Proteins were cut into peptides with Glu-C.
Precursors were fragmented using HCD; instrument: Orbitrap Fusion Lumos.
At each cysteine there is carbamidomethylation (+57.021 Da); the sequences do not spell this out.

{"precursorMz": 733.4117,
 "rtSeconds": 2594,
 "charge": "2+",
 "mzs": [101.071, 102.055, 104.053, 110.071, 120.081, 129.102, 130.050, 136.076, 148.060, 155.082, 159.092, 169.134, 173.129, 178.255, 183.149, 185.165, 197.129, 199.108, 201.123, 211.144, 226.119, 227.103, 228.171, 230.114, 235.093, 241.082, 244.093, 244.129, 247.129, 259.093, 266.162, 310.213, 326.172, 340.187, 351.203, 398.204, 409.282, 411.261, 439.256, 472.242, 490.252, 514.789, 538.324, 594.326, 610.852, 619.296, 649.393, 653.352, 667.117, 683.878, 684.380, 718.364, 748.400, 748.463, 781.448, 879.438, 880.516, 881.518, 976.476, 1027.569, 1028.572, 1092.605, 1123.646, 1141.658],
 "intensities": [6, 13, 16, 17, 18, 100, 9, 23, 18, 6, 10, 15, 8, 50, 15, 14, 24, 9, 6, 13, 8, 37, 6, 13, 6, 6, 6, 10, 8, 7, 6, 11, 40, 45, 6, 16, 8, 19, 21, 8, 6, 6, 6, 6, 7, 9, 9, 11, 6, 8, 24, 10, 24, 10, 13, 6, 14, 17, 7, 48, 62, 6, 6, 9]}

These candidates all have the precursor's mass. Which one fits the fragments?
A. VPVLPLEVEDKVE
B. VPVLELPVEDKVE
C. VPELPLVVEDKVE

C, namely VPELPLVVEDKVE.

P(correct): 99%
Annotated peaks:
102.06	E immonium
130.05	y1-H2O
148.06	y1
169.13	a2
197.13	b2
247.13	y2
310.21	PLV internal
326.17	b3
340.19	PEL internal
409.28	PLVV internal
411.26	a4
439.26	b4
472.24	y4-H2O
490.25	y4
538.32	PLVVE internal
619.30	y5
649.39	b6
653.35	PLVVED internal
683.88	y12 2+
718.36	y6
748.46	b7
1027.57	y9